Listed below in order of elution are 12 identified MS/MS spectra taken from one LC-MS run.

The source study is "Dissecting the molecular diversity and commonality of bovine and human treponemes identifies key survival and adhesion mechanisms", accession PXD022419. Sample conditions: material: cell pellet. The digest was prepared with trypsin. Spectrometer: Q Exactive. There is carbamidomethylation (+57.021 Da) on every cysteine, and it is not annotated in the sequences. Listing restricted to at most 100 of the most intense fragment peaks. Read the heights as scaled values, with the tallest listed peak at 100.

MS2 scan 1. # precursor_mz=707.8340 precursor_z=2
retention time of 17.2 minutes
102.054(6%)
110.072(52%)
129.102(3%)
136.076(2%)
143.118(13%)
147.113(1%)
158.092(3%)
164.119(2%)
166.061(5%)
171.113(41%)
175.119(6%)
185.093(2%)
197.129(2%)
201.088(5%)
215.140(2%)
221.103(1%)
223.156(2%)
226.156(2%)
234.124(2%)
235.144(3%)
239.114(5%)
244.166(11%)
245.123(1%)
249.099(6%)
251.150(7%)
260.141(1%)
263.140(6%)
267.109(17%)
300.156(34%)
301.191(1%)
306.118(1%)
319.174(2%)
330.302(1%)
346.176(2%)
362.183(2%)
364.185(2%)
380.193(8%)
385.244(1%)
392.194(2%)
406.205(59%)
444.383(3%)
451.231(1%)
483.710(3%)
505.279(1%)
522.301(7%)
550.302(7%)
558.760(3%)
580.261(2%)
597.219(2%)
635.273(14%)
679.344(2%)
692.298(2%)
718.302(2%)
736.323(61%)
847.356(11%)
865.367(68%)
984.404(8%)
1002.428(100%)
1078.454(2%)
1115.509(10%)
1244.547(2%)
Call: VAEIHETGGDSGSR (confidence 99%)
Peak identities: {"y10": 1002.428, "y9": 865.367, "y8": 736.323, "y4": 406.205, "Imm-H": 110.072, "b2": 171.113, "b3": 300.156, "HE internal": 267.109, "y7": 635.273, "a2": 143.118, "y9-18": 847.356, "y11": 1115.509, "EIH internal": 380.193, "IH internal": 251.150, "a5": 522.301, "b5": 550.302, "y1": 175.119, "Imm-E": 102.054, "HE-18 internal": 249.099, "AE internal": 201.088, "HE-28 internal": 239.114, "y1-17": 158.092, "IH-28 internal": 223.156, "b6": 679.344, "y12": 1244.547, "EIH-18 internal": 362.183, "y3": 319.174, "AEIH internal": 451.231, "y2-17": 245.123}

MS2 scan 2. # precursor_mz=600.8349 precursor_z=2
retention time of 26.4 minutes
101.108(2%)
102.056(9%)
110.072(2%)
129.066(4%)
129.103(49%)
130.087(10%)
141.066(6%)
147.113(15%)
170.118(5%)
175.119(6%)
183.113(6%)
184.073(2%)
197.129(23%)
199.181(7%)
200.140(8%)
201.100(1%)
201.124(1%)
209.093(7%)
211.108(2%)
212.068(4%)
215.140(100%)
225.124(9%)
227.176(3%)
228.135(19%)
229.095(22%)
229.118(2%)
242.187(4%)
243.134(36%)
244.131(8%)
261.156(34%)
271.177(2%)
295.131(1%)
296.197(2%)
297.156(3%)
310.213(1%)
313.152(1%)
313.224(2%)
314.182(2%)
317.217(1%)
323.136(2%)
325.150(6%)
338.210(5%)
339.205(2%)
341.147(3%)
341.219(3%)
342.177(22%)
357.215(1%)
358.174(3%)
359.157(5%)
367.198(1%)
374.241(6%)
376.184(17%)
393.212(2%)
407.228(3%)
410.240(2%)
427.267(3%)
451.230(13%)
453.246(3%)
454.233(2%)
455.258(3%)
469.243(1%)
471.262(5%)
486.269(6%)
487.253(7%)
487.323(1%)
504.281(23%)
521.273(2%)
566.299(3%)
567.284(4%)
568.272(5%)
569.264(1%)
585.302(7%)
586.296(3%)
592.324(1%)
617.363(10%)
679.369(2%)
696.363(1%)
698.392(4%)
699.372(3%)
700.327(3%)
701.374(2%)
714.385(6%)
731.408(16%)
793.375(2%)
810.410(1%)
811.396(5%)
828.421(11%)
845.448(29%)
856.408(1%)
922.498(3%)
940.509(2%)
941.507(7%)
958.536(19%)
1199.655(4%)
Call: ELLNNIKDNK (confidence 99%)
Peak identities: {"a2": 215.140, "y1-18": 129.103, "b2": 243.134, "y2": 261.156, "y7": 845.448, "y4": 504.281, "LNN internal": 342.177, "NN internal": 229.095, "y8": 958.536, "LN internal": 228.135, "y3": 376.184, "y6": 731.408, "y1": 147.113, "y7-17": 828.421, "y5": 617.363, "y1-17": 130.087, "b2-18": 225.124, "a1": 102.056, "y2-17": 244.131, "LN-28 internal": 200.140, "y4-17": 487.253, "LL-28 internal": 199.181, "y8-17": 941.507, "y4-18": 486.269, "y6-17": 714.385, "y3-17": 359.157, "b3-18": 338.210, "y8-17^2": 471.262, "b5-17": 567.284, "IK internal": 242.187, "LL internal": 227.176, "b5-18": 566.299, "LLN internal": 341.219, "y3-18": 358.174, "b8-18": 922.498, "b8": 940.509, "Imm-K": 101.108, "NN-28 internal": 201.100, "IKD internal": 357.215, "p-17^2": 592.324}

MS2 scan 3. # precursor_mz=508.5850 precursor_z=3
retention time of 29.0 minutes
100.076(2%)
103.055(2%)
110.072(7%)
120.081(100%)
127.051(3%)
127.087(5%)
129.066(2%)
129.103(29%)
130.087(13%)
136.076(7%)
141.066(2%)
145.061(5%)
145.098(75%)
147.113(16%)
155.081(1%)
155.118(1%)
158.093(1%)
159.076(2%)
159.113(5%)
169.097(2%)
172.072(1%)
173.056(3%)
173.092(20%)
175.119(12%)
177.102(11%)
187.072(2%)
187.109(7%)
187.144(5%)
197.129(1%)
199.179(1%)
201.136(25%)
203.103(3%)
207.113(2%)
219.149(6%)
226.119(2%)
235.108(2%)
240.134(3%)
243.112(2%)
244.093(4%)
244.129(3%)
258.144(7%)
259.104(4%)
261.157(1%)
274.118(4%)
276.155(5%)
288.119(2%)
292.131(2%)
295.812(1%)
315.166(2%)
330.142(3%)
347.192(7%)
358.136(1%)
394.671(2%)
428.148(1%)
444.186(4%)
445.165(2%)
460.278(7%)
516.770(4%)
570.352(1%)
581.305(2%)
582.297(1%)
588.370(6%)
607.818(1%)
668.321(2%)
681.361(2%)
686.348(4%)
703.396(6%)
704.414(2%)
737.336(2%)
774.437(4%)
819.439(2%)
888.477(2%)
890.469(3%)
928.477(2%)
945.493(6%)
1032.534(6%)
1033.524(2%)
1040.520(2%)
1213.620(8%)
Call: TADGFSGNADKLAEK (confidence 99%)
Peak identities: {"Imm-F": 120.081, "a2": 145.098, "y1-18": 129.103, "b2": 173.092, "y1": 147.113, "y1-17": 130.087, "y2-18": 258.144, "y3": 347.192, "y4": 460.278, "y5": 588.370, "y6": 703.396, "y9": 945.493, "y10": 1032.534, "y2": 276.155, "SG internal": 145.061, "SGN internal": 259.104, "y10^2": 516.770, "GFS-18 internal": 274.118, "y7": 774.437, "ADG internal": 244.093, "SGNA internal": 330.142, "DG internal": 173.056, "SG-18 internal": 127.051, "DK internal": 244.129, "AD internal": 187.072, "FS internal": 235.108, "y8": 888.477, "AD-28 internal": 159.076, "FS-28 internal": 207.113, "y9-17": 928.477, "GFS internal": 292.131, "b3": 288.119, "y11-18^2": 581.305, "ADK internal": 315.166, "GNAD internal": 358.136, "GN internal": 172.072, "b2-18": 155.081}

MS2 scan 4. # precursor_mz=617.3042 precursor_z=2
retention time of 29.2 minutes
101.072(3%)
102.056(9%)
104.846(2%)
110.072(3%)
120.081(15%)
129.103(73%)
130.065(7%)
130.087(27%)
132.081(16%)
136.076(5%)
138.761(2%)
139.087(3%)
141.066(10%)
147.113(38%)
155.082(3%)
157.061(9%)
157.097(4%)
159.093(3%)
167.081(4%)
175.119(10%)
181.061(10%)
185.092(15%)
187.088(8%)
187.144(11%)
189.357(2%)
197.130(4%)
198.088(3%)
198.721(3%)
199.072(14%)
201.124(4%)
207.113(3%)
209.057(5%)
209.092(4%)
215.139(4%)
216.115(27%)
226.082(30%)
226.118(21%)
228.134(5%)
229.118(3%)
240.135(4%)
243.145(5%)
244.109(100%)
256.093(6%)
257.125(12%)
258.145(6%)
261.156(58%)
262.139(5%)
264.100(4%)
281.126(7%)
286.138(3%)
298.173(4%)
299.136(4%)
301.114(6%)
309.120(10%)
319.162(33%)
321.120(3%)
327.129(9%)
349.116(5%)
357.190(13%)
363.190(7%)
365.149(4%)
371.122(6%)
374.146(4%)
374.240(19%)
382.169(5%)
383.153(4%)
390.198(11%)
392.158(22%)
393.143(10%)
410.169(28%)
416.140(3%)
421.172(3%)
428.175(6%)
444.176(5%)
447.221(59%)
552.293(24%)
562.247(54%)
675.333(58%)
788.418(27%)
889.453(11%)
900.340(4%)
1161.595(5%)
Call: ENTTIIDGAGDK (confidence 99%)
Peak identities: {"y1-18": 129.103, "y5": 447.221, "y7": 675.333, "y6": 562.247, "y1": 147.113, "y3": 319.162, "b2-18": 226.082, "y8": 788.418, "y1-17": 130.087, "y4": 390.198, "y9": 889.453, "a1": 102.056, "b3-18": 327.129, "DGAG internal": 301.114, "b4-18": 428.175, "y2": 262.139, "IDG internal": 286.138}

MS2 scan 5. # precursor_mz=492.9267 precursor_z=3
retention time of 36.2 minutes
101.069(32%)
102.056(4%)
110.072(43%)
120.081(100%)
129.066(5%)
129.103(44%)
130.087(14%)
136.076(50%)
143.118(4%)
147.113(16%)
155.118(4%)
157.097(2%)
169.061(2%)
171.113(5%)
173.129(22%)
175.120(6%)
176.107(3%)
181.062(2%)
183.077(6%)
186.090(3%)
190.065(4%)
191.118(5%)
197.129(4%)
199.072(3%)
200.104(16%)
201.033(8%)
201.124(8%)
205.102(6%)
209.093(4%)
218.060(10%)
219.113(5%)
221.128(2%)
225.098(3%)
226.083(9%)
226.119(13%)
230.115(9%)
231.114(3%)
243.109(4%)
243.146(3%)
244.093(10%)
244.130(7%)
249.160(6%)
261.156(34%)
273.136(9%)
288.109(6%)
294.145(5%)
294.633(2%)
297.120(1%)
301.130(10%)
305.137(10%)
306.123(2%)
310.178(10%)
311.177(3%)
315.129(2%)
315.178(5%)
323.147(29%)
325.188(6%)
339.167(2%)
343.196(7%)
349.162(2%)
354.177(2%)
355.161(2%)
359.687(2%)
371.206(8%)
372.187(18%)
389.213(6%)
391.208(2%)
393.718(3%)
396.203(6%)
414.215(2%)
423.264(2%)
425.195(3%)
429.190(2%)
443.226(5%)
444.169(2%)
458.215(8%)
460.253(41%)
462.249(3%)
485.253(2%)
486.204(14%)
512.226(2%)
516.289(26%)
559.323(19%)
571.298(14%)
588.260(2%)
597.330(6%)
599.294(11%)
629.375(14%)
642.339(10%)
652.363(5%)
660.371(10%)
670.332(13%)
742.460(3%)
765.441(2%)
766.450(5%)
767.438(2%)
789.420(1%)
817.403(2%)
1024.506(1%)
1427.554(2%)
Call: GQHYIAFTVAQNK (confidence 99%)
Peak identities: {"Imm-F": 120.081, "Imm-Y": 136.076, "y1-18": 129.103, "Imm-H": 110.072, "y4": 460.253, "y2": 261.156, "b3": 323.147, "TV-28 internal": 173.129, "y5": 559.323, "y3-17": 372.187, "y1": 147.113, "AQ internal": 200.104, "b4": 486.204, "y1-17": 130.087, "a5": 571.298, "b6": 670.332, "b5": 599.294, "b3-18": 305.137, "a6": 642.339, "y6": 660.371, "HY internal": 301.130, "HY-28 internal": 273.136, "y3-18": 371.206, "TV internal": 201.124, "a4": 458.215, "y2-17": 244.130, "y3": 389.213, "VA internal": 171.113, "y4-17": 443.226, "AF internal": 219.113, "AF-28 internal": 191.118, "VA-28 internal": 143.118, "QN internal": 243.109, "b2": 186.090, "y2-18": 243.146, "HYI internal": 414.215, "b2-17": 169.061, "b7": 817.403, "b3-17": 306.123, "QHY internal": 429.190, "HYIA internal": 485.253, "y7-18": 789.420}

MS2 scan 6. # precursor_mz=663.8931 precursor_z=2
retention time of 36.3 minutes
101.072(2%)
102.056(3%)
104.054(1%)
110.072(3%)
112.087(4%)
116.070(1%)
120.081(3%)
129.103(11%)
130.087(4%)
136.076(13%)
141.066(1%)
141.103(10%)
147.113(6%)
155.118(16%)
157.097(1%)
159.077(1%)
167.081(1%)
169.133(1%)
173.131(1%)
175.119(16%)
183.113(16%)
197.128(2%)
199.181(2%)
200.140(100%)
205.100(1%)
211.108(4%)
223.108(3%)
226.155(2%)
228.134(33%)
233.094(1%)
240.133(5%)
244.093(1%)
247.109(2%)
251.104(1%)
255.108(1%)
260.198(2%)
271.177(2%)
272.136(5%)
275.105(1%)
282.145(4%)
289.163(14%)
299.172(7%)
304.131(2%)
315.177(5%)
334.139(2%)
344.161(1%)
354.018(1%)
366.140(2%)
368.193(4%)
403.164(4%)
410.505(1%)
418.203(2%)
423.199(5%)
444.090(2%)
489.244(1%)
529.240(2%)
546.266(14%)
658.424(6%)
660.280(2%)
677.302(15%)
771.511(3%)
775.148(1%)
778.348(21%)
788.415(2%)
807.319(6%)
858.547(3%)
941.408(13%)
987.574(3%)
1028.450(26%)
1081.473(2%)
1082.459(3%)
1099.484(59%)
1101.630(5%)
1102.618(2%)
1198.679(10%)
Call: KPNESIAVTVLR (confidence 90%)
Peak identities: {"y1": 175.119, "y11": 1198.679, "y6": 658.424, "y10": 1101.630, "Imm-R-17": 112.087, "Imm-E": 102.056, "y8": 858.547, "y7": 771.511, "y9": 987.574, "y2-17": 271.177, "b2": 226.155}
Another precursor seems to contribute: NIASYTMGAENR [z=2] - b2 228.134, y2 289.163, b3 299.172, y3 418.203, y4 489.244, y5 546.266, y6 677.302, y7 778.348, y9 1028.450, y10 1099.484

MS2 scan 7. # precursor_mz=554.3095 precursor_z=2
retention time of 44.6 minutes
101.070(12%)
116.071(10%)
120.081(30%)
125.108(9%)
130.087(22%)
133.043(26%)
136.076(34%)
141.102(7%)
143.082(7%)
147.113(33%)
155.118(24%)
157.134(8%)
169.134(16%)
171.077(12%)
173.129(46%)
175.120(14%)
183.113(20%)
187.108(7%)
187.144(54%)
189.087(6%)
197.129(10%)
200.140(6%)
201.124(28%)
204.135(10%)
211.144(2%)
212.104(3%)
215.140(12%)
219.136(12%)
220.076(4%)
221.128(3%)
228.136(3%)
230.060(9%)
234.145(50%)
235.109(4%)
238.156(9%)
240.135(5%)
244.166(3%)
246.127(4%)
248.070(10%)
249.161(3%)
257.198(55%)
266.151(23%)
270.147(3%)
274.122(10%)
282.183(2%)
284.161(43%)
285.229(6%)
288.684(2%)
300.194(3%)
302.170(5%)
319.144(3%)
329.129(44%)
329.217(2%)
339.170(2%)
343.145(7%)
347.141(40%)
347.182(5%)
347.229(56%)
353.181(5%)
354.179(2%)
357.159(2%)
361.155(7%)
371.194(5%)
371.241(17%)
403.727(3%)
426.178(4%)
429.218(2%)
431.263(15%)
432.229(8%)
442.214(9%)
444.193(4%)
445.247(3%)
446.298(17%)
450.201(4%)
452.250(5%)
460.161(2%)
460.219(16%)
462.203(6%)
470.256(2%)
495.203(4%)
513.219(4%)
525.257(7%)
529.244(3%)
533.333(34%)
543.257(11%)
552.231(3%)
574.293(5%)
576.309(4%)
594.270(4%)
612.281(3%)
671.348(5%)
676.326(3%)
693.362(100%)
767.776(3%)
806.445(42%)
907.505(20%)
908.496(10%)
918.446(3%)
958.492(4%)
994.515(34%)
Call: LSTLCSVLSK (confidence 99%)
Peak identities: {"y6": 693.362, "y3": 347.229, "TL-28 internal": 187.144, "y2": 234.145, "a2": 173.129, "CSV-18 internal": 329.129, "b3-18": 284.161, "y7": 806.445, "CSV internal": 347.141, "y5": 533.333, "y1": 147.113, "b2": 201.124, "Imm-C(cam)": 133.043, "y1-17": 130.087, "b2-18": 183.113, "y4": 446.298, "ST-18 internal": 171.077, "TL internal": 215.140, "LC internal": 274.122, "TL-18 internal": 197.129, "CS internal": 248.070, "CS-18 internal": 230.060, "LCS-18 internal": 343.145, "SV internal": 187.108, "LCS internal": 361.155, "STLC internal": 462.203, "ST internal": 189.087, "b3": 302.170, "y6^2": 347.182, "LC-28 internal": 246.127, "CS-28 internal": 220.076, "SVL internal": 300.194, "y7^2": 403.727, "y8-18^2": 445.247, "SVL-18 internal": 282.183, "y3-18": 329.217}

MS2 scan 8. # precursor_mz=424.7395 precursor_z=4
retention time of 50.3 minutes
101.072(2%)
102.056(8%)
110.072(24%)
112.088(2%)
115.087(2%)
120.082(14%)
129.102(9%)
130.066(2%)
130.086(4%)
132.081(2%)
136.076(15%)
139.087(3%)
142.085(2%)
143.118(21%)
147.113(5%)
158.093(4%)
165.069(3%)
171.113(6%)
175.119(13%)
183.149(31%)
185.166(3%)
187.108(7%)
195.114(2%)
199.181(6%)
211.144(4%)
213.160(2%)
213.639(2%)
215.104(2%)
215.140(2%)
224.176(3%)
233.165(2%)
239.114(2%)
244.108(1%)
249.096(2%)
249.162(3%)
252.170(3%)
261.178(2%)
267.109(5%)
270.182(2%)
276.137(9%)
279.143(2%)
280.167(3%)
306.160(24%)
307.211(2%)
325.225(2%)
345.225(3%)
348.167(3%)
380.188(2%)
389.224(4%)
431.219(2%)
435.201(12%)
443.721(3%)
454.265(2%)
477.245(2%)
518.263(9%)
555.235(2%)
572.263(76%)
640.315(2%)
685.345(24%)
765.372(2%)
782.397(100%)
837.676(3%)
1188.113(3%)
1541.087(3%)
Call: M[Oxidation]KLELGIIPIHEMR (confidence 99%)
Peak identities: {"y6": 782.397, "y4": 572.263, "IP-28 internal": 183.149, "Imm-H": 110.072, "y5": 685.345, "y2": 306.160, "LG-28 internal": 143.118, "y1": 175.119, "y3": 435.201, "b2": 276.137, "b4": 518.263, "Imm-E": 102.056, "LG internal": 171.113, "HE internal": 267.109, "IP internal": 211.144, "y1-17": 158.093, "b3": 389.224, "y6-17": 765.372, "HE-18 internal": 249.096, "b4-64": 454.265, "y4-17": 555.235, "HE-28 internal": 239.114, "b3^2": 195.114, "PIHE internal": 477.245, "Imm-R-17": 112.088, "b3-64": 325.225}

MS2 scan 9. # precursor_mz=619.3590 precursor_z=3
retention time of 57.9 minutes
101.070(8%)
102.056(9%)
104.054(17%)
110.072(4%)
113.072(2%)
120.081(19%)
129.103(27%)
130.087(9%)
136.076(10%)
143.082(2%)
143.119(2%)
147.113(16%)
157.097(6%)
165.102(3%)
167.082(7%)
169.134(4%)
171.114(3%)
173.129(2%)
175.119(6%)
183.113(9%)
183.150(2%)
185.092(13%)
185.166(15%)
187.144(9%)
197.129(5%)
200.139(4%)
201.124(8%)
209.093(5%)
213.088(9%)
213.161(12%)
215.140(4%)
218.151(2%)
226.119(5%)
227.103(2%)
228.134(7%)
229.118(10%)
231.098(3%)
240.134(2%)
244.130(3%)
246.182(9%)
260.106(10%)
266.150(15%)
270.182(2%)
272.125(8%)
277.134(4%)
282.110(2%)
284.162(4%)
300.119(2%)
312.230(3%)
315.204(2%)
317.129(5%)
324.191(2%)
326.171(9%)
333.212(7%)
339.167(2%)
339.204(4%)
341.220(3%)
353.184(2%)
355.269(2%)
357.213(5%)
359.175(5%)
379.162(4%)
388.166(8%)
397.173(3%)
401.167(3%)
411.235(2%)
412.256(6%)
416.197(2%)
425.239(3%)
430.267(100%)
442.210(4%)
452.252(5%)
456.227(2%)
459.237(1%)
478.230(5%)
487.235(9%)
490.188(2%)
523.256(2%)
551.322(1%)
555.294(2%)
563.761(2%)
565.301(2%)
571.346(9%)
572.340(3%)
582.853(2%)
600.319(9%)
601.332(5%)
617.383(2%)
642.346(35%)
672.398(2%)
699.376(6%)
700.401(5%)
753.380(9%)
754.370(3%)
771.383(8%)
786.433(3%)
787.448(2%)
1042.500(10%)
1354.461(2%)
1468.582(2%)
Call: MKLVEVISGINTPVEVK (confidence 90%)
Peak identities: {"y1-18": 129.103, "Imm-M": 104.054, "y1": 147.113, "y2": 246.182, "y5": 571.346, "Imm-E": 102.056, "y1-17": 130.087, "b4-17^2": 228.134, "b6": 700.401, "y3-18": 357.213, "b5": 601.332, "y7": 786.433, "y6": 672.398}
Another precursor seems to contribute: AGMQVLVIDGVEPDPSVK [z=3] - b3 260.106, y3 333.212, b4 388.166, y4 430.267, b5 487.235, b6 600.319, y6 642.346, y7 771.383, y10 1042.500

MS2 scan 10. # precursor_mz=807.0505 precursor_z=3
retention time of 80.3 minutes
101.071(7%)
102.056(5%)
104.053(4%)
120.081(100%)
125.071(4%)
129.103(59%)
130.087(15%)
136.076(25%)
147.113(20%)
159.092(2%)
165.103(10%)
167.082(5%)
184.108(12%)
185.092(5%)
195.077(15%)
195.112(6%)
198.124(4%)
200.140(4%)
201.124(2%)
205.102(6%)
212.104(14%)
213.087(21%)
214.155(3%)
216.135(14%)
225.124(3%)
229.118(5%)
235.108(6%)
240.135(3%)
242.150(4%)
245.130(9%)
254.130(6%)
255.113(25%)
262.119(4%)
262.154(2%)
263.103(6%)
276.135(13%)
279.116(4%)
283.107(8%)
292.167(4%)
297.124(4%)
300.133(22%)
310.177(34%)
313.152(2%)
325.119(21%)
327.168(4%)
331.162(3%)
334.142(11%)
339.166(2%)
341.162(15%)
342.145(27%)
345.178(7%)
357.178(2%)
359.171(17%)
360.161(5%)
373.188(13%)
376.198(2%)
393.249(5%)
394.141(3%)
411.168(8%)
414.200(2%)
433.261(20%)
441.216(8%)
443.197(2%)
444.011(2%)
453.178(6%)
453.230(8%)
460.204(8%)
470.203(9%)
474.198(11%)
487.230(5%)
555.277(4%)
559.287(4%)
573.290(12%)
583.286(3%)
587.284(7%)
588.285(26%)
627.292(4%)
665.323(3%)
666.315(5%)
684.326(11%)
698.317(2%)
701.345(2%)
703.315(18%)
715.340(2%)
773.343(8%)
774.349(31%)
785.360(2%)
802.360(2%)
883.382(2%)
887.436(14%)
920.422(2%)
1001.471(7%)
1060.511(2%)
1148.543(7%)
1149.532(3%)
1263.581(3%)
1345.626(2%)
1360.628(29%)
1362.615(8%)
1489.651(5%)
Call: NPFQLDSKEPDFNLADFMYK (confidence 99%)
Peak identities: {"Imm-F": 120.081, "y1-18": 129.103, "y2": 310.177, "y6": 774.349, "y11": 1360.628, "b3-17": 342.145, "y4": 588.285, "Imm-Y": 136.076, "PD internal": 213.087, "y1": 147.113, "y5": 703.315, "b3": 359.171, "b3-18": 341.162, "y1-17": 130.087, "b2-17": 195.077, "y7": 887.436, "b2": 212.104, "SK internal": 216.135, "FQ internal": 276.135, "PFQ internal": 373.188, "a2": 184.108, "PDFN internal": 474.198, "ADF internal": 334.142, "PF internal": 245.130, "b4-17": 470.203, "y3": 441.216, "DSKE internal": 460.204, "Imm-Q": 101.071, "y8": 1001.471, "PDFNL internal": 587.284, "y9": 1148.543, "SKE internal": 345.178, "DF-28 internal": 235.108, "DF internal": 263.103, "PD-28 internal": 185.092, "Imm-E": 102.056, "b4": 487.230, "LD internal": 229.118, "y12": 1489.651, "Imm-M": 104.053, "SK-18 internal": 198.124, "y2-18": 292.167, "FN internal": 262.119, "SKE-18 internal": 327.168, "b11-18^2": 627.292, "FM internal": 279.116, "QL internal": 242.150, "y10": 1263.581, "DFM internal": 394.141, "QL-28 internal": 214.155, "DSK internal": 331.162, "b5-17": 583.286, "b6": 715.340, "LD-28 internal": 201.124, "NLAD internal": 414.200, "b6-17": 698.317, "QLD internal": 357.178, "DSK-18 internal": 313.152}

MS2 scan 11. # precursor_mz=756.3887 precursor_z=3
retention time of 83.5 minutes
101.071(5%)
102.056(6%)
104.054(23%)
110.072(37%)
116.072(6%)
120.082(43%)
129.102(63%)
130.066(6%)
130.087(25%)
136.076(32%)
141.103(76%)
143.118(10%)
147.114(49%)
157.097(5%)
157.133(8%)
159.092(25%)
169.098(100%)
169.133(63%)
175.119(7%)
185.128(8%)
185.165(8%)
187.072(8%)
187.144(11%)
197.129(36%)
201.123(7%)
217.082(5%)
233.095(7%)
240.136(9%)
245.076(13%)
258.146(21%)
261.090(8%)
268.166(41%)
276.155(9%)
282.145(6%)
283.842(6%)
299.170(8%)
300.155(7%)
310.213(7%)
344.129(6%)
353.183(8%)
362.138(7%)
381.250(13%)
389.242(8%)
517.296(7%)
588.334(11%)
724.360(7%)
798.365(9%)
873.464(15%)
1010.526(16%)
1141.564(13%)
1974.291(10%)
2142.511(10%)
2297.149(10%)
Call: APVLADESVMLMHDAVAGALEK (confidence 99%)
Peak identities: {"b2": 169.098, "a2": 141.103, "PV-28 internal": 169.133, "y1-18": 129.102, "y1": 147.114, "b3": 268.166, "Imm-H": 110.072, "PV internal": 197.129, "y1-17": 130.087, "Imm-M": 104.054, "y2-18": 258.146, "y10": 1010.526, "y9": 873.464, "b4": 381.250, "y11": 1141.564, "DE internal": 245.076, "y6": 588.334, "y2": 276.155, "AD internal": 187.072, "y3": 389.242, "LA internal": 185.128, "AVAG internal": 299.170, "LA-28 internal": 157.133, "LAD internal": 300.155, "PVL internal": 310.213, "y5": 517.296, "Imm-E": 102.056, "y2-17^2": 130.066, "ES internal": 217.082}

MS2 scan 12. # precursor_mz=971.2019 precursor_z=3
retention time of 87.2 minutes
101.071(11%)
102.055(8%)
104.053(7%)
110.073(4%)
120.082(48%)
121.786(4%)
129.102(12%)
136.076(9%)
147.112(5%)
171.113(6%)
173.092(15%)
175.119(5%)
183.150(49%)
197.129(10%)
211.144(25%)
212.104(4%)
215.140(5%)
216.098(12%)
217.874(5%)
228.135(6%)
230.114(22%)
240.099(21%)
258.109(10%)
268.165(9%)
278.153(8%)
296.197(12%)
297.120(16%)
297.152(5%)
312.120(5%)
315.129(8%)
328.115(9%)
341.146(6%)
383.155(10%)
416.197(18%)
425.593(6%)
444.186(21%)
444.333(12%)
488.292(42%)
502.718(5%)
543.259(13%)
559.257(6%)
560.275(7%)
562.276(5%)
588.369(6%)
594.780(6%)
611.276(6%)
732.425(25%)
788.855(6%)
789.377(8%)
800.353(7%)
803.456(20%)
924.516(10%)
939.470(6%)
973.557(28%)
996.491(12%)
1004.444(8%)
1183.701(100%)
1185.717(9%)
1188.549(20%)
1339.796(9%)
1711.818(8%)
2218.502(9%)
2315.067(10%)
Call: EQGFVQEGELAVLTAGVPIGLAGSTNLLK (confidence 90%)
Peak identities: {"y12": 1183.701, "PI-28 internal": 183.150, "Imm-F": 120.082, "y10": 973.557, "y7": 732.425, "PI internal": 211.144, "a2": 230.114, "b4-18": 444.186, "b2-18": 240.099, "b11": 1188.549, "y8": 803.456, "b3-18": 297.120, "TA internal": 173.092, "b5-18": 543.259, "y1-18": 129.102, "TN internal": 216.098, "Imm-Q": 101.071, "VP internal": 197.129, "b2": 258.109, "y14": 1339.796, "PIG internal": 268.165, "a1": 102.055, "b3": 315.129, "b9": 1004.444, "b7-18": 800.353, "AV internal": 171.113, "y5": 588.369, "VQ internal": 228.135, "y1": 147.112, "LT internal": 215.140}